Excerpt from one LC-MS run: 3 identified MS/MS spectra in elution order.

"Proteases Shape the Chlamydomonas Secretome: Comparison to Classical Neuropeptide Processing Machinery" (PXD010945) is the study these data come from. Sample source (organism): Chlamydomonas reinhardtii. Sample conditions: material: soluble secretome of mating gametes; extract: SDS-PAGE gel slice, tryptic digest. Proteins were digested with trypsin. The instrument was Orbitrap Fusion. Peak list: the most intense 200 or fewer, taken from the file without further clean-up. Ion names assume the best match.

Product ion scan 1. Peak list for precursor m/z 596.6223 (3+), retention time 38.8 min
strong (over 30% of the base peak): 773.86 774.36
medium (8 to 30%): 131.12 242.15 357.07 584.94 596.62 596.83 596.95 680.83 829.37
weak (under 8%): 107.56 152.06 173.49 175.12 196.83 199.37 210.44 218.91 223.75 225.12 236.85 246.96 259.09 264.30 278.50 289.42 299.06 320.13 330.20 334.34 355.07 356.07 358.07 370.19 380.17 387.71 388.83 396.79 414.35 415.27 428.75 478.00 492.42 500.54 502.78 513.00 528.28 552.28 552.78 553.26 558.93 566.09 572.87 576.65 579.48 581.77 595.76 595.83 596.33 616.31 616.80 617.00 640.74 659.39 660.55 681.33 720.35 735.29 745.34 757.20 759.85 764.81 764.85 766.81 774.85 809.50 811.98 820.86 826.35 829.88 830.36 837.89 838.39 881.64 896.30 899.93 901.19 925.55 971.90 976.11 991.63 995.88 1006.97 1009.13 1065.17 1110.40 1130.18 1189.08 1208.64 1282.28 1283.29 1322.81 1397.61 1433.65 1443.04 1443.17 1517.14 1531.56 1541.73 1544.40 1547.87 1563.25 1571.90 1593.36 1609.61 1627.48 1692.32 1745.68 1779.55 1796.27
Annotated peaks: {"175.12": "y1", "659.39": "y6", "330.20": "y6++", "387.71": "y7++", "552.28": "y10++", "616.31": "y11++", "680.83": "y12++", "745.34": "y13++", "773.86": "y14++", "837.89": "y15++", "558.93": "y15+++", "242.15": "b2", "764.85": "y14-H2O++", "829.37": "y15-NH3++", "225.12": "b2-NH3", "596.62": "prec+++", "552.78": "y10++ iso1", "596.95": "prec+++ iso1", "616.80": "y11++ iso1", "681.33": "y12++ iso1", "774.36": "y14++ iso1", "774.85": "y14++ iso2", "829.88": "y15-NH3++ iso1", "838.39": "y15++ iso1"}
Potential peptides:
* LQGEEQAEEDRVASAR (confidence 99%)
Elemental formula: C71H118N24O30 | Calculated monoisotopic mass: 1786.8446 Da | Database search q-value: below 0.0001 | Species: Chlamydomonas reinhardtii | Neutral mass: 1786.845 Da

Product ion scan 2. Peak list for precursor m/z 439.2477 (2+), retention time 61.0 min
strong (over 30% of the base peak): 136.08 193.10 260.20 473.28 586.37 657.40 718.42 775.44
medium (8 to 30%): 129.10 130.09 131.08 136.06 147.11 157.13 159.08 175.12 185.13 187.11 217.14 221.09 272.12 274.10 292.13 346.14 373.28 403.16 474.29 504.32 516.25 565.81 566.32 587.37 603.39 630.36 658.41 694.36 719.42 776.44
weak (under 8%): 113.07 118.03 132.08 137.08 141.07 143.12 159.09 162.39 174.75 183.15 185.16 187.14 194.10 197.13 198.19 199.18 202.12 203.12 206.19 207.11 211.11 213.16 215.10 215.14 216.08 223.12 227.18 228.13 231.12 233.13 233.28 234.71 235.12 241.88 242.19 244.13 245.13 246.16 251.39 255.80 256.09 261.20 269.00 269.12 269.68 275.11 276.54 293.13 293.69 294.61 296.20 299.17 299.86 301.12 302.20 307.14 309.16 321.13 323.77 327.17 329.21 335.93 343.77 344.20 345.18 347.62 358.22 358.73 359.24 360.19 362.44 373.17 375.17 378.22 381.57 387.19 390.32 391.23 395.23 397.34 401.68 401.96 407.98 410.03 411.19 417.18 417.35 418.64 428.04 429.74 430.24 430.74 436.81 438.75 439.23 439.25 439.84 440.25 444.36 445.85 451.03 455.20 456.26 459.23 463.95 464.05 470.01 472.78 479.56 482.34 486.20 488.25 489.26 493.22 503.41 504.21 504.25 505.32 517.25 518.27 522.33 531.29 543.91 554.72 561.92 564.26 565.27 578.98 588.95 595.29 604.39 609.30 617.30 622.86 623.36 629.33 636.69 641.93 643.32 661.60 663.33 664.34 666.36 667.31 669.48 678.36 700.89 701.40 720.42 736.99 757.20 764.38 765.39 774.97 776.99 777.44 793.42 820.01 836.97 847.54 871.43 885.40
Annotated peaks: {"175.12": "y1", "246.16": "y2", "359.24": "y3", "473.28": "y4", "586.37": "y5", "293.69": "y5++", "657.40": "y6", "329.21": "y6++", "221.09": "b2", "292.13": "b3", "456.26": "y4-NH3", "193.10": "a2", "430.24": "prec-H2O++", "439.25": "prec++", "299.17": "internal ALN", "136.08": "Y immonium", "137.08": "Y immonium iso1", "194.10": "a2 iso1", "293.13": "b3 iso1", "430.74": "prec-H2O++ iso1", "474.29": "y4 iso1", "587.37": "y5 iso1", "658.41": "y6 iso1"}
Potential peptides:
* GYALNLAR (confidence 95%)
Elemental formula: C39H64N12O11 | Calculated monoisotopic mass: 876.4818 Da | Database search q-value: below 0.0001 | Species: Chlamydomonas reinhardtii | Neutral mass: 876.481 Da
Probably co-isolated: TGDVMILK (2+, m/z 438.75): y1 147.11, b2 159.08, y2 260.20, b3 274.10, b4 373.17, y3 373.28, b5 504.21, y4 504.32, y5 603.39, b6 617.30, y6 718.42, y7 775.44

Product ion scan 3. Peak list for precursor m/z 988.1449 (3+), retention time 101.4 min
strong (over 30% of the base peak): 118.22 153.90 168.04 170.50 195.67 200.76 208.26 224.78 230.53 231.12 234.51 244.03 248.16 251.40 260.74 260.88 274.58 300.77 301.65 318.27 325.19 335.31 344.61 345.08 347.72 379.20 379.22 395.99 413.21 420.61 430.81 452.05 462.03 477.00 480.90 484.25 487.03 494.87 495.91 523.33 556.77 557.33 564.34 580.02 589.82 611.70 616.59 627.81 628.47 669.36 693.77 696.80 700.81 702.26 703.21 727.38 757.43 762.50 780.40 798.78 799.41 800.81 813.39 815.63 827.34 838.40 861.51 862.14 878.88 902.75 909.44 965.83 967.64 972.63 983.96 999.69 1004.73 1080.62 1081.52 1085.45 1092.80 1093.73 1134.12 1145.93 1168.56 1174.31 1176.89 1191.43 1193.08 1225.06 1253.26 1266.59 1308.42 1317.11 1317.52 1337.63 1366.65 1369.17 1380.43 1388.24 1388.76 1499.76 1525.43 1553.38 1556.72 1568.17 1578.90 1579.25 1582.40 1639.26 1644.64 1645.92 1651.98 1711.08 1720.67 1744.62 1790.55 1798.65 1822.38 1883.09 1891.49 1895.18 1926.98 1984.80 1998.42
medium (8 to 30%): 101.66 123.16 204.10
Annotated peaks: {"248.16": "y2", "379.20": "y3", "838.40": "y8", "909.44": "y9", "1081.52": "y11", "1266.59": "y13", "1337.63": "y14", "413.21": "b5", "484.25": "b6", "727.38": "b9", "1366.65": "y31-NH3++", "780.40": "b10-H2O"}
Potential peptides:
* AAAAQATAAAAGAQEAASAAAGQATATATDAMTK (confidence 90%)
Elemental formula: C119H200N38O48S | Calculated monoisotopic mass: 2961.4098 Da | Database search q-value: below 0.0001 | Species: Chlamydomonas reinhardtii | Neutral mass: 2961.413 Da